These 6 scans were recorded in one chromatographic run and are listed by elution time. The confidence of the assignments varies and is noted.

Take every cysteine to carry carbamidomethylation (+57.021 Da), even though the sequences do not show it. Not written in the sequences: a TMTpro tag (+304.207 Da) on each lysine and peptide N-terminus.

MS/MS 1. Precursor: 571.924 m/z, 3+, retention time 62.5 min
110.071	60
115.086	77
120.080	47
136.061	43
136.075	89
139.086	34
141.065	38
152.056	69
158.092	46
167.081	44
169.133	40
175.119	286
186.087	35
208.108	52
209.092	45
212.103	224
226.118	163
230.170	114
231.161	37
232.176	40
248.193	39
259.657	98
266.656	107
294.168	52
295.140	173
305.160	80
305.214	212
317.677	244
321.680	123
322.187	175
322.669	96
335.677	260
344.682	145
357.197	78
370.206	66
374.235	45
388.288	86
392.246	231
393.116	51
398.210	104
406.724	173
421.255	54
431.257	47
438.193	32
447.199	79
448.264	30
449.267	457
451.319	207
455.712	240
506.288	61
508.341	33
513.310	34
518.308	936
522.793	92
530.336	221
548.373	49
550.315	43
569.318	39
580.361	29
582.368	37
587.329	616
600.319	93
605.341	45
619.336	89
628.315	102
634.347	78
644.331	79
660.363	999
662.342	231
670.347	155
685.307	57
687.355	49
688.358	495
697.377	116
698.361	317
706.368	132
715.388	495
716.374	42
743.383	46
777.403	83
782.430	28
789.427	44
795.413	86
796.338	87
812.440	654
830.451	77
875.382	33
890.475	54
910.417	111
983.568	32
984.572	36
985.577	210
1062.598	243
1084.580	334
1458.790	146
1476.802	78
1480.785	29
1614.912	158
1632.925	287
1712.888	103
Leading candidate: SGTSS[Phospho]PQS[Phospho]PVFR
Assignment confidence: 0.70
Competing matches: SGTS[Phospho]SPQS[Phospho]PVFR (confidence 0.25)
Too few site-determining ions to place the modification firmly.
Precursor neutral mass: 1712.750 Da
Interpreted peaks, assuming the first:
mz,ion
120.080,imm F
158.092,y1-NH3
175.119,y1
259.657,y4^2
294.168,y5-H3PO4^2
305.160,y2-NH3
305.214,cleaved tag
322.187,y2
392.246,b1
393.116,internal-S[Phospho]PQ
406.724,y7-H3PO4^2
421.255,y3
431.257,b2-H2O
447.199,y7-NH3^2
449.267,b2
455.712,y7^2
518.308,y4
550.315,b3
587.329,y5-H3PO4
619.336,b4-H2O
685.307,y5
706.368,b5-H3PO4
715.388,y6-H3PO4
796.338,y6-NH3
812.440,y7-H3PO4
910.417,y7

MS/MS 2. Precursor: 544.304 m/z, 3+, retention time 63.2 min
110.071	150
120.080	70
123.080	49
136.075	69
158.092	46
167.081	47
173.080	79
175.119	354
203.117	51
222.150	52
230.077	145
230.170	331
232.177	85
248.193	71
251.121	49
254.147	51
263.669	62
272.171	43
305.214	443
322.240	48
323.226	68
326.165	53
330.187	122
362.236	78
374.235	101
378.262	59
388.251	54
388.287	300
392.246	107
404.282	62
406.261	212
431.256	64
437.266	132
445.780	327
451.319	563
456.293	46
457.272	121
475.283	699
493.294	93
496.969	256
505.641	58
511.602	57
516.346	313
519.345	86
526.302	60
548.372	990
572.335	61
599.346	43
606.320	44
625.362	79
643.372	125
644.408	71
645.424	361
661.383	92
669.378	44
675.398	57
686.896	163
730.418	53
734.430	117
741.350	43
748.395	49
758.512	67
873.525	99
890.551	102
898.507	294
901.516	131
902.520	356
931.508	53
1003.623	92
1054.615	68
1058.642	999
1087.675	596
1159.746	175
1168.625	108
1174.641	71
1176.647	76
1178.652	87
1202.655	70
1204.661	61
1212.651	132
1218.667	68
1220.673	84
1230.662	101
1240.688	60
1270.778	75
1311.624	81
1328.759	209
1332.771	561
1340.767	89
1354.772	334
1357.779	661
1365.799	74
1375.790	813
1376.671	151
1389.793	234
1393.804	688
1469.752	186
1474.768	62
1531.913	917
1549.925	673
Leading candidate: TS[Phospho]PAPWKR
Assignment confidence: 0.99
Competing matches: nothing close
Monoisotopic mass: 1629.8889 Da; Cleavages seen: 4 of 7; Precursor neutral mass: 1629.890 Da
Interpreted peaks:
mz,ion
158.092,y1-NH3
175.119,y1
305.214,cleaved tag
406.261,b1
437.266,y4-NH3^2
445.780,y4^2
475.283,b2-H3PO4
572.335,b3-H3PO4
643.372,b4-H3PO4
741.350,b4
873.525,y4-NH3
890.551,y4
1058.642,y6

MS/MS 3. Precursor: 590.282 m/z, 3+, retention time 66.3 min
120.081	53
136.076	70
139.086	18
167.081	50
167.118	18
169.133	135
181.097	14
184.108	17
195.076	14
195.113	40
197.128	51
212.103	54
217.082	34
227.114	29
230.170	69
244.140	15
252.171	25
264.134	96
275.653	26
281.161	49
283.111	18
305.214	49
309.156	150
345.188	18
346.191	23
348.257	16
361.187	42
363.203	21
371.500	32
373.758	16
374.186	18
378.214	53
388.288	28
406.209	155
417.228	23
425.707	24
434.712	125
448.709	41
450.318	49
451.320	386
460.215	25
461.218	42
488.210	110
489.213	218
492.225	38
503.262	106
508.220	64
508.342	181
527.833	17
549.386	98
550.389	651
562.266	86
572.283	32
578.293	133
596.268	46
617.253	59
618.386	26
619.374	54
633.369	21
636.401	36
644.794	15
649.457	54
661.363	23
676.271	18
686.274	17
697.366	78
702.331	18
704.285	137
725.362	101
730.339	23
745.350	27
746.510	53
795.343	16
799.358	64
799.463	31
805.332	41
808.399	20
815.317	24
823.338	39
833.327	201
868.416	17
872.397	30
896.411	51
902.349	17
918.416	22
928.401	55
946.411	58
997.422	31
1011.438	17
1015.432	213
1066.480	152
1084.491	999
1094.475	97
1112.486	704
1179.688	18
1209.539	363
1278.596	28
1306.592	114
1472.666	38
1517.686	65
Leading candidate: M[Oxidation]S[Phospho]GFM[Oxidation]YQGK
Assignment confidence: 0.90
Competing matches: nothing close
Monoisotopic mass: 1767.8222 Da; Cleavages seen: 6 of 8; Precursor neutral mass: 1767.824 Da
Interpreted peaks:
mz,ion
120.081,imm F
136.076,imm Y
305.214,cleaved tag
451.320,y1
508.342,y2
578.293,b3-H3PO4
618.386,y3-H2O
619.374,y3-NH3
636.401,y3
676.271,b3
725.362,b4-H3PO4
795.343,a4
799.463,y4
805.332,b4-H2O
823.338,b4
872.397,b5-H3PO4

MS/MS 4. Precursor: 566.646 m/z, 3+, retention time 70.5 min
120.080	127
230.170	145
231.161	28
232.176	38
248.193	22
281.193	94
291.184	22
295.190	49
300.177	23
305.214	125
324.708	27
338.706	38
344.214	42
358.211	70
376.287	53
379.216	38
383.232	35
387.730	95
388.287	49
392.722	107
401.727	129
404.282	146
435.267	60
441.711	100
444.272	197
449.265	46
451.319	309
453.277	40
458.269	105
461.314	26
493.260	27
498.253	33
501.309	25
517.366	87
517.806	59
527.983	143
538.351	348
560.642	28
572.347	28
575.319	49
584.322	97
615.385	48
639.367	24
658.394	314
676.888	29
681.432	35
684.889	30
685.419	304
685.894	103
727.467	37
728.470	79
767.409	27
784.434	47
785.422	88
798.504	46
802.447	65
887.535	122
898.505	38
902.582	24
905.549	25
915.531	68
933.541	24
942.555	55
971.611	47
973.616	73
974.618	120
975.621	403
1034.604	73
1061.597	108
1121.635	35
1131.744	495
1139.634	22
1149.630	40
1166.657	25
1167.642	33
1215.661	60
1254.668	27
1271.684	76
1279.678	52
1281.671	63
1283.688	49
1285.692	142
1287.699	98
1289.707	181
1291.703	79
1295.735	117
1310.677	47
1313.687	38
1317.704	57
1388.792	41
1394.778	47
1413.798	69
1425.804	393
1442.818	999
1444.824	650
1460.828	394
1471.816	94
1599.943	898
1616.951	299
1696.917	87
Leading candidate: RGAS[Phospho]GSIFSK
Assignment confidence: 0.95
Competing matches: RGASGS[Phospho]IFSK (confidence 0.05)
Too few site-determining ions to place the modification firmly.
Monoisotopic mass: 1696.9159 Da; Cleavages seen: 7 of 9; Precursor neutral mass: 1696.916 Da
Interpreted peaks, assuming the first:
mz,ion
120.080,imm F
231.161,b1^2
295.190,b3^2
305.214,cleaved tag
358.211,b5-H3PO4^2
401.727,b6-H3PO4^2
441.711,b6-H2O^2
451.319,y1
458.269,b7-H3PO4^2
461.314,b1
498.253,b7-H2O^2
501.309,b2-NH3
538.351,y2
560.642,parent-H2O^3
572.347,b3-NH3
575.319,b9-H3PO4^2
658.394,b4-H3PO4
685.419,y3
798.504,y4
802.447,b6-H3PO4
915.531,b7-H3PO4
942.555,y6
1139.634,y9-H3PO4
1149.630,b9-H3PO4

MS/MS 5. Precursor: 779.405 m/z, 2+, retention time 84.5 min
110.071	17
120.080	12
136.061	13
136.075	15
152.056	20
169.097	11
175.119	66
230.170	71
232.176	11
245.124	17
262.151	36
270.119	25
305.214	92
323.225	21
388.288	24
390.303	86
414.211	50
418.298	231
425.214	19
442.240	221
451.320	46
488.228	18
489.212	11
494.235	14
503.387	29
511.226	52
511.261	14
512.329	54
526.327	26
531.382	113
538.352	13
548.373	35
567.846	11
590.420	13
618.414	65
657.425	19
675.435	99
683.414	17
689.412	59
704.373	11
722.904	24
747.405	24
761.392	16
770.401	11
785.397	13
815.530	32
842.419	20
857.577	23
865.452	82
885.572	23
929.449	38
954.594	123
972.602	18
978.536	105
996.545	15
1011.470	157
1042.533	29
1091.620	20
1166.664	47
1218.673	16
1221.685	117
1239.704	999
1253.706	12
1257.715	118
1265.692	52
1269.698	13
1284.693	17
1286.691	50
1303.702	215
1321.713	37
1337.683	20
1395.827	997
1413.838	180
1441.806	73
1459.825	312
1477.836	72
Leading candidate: LISGPLS[Phospho]PM[Oxidation]SR
Assignment confidence: 0.99
Competing matches: nothing close
Monoisotopic mass: 1556.7958 Da; Cleavages seen: 7 of 10; Precursor neutral mass: 1556.795 Da
Interpreted peaks:
mz,ion
175.119,y1
245.124,y2-NH3
262.151,y2
305.214,cleaved tag
390.303,a1
418.298,b1
442.240,y4-CH4SO
488.228,y4-H2O
489.212,y4-NH3
503.387,a2
531.382,b2
590.420,a3
618.414,b3
657.425,b4-H2O
675.435,b4
747.405,parent-CH4SO^2
770.401,parent-H2O^2
785.397,y7-H3PO4
842.419,y8-H3PO4
857.577,a6
885.572,b6
929.449,y9-H3PO4
954.594,b7-H3PO4
1042.533,y10-H3PO4

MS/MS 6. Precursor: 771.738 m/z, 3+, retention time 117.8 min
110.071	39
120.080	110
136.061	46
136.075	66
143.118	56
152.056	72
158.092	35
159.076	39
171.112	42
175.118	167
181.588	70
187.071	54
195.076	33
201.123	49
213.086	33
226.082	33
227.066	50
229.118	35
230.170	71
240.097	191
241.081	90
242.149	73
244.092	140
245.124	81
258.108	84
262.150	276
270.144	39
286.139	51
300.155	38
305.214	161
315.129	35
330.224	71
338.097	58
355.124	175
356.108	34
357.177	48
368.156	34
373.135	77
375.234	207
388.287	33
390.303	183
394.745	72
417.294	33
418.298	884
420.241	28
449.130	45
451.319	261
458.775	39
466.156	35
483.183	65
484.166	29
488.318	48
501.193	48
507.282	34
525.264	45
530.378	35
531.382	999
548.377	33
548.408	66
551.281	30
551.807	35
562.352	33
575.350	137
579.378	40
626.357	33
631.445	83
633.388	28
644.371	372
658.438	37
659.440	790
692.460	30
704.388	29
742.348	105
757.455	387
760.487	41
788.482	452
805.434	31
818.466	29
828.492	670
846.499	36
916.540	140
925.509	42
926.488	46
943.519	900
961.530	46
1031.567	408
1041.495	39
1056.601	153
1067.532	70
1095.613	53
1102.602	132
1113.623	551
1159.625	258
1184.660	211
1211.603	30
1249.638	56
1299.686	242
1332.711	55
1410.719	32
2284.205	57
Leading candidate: IIQEQDAGLDALS[Phospho]SIISR
Assignment confidence: 0.98
Competing matches: nothing close
Monoisotopic mass: 2312.1949 Da; Cleavages seen: 15 of 17; Precursor neutral mass: 2312.192 Da
Interpreted peaks:
mz,ion
143.118,internal-GL-CO
158.092,y1-NH3
159.076,internal-DA-CO
171.112,internal-GL
175.118,y1
187.071,internal-DA
201.123,internal-SI
229.118,internal-LD
240.097,internal-QE-H2O
242.149,internal-IQ
244.092,internal-QD
245.124,y2-NH3
258.108,internal-QE
262.150,y2
286.139,internal-GLD
300.155,internal-LDA
305.214,cleaved tag
315.129,internal-QDA
355.124,internal-EQD-H2O
357.177,internal-DAGL
373.135,internal-EQD
375.234,y3
390.303,a1
418.298,b1
488.318,y4
501.193,internal-QEQD
531.382,b2
575.350,y5
631.445,a3
644.371,y6-H3PO4
659.440,b3
742.348,y6
757.455,y7-H3PO4
760.487,a4
788.482,b4
828.492,y8-H3PO4
916.540,b5
943.519,y9-H3PO4
1031.567,b6
1041.495,y9
1056.601,y10-H3PO4
1102.602,b7
1113.623,y11-H3PO4
1159.625,b8
1184.660,y12-H3PO4
1211.603,y11
1299.686,y13-H3PO4

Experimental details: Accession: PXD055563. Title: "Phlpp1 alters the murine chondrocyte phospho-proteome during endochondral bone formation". Source organism: Mus musculus. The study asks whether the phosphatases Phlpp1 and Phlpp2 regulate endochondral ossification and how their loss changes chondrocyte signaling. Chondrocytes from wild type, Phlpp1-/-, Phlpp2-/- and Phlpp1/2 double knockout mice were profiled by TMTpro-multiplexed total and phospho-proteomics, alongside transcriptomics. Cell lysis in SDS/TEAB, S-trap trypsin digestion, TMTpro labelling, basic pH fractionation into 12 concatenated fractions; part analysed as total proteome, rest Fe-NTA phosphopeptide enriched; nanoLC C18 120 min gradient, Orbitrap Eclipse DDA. Sample details: material: chondrocytes; extract: phosphopeptide enriched (Fe-NTA); fraction: 08. Cleavage enzyme: trypsin.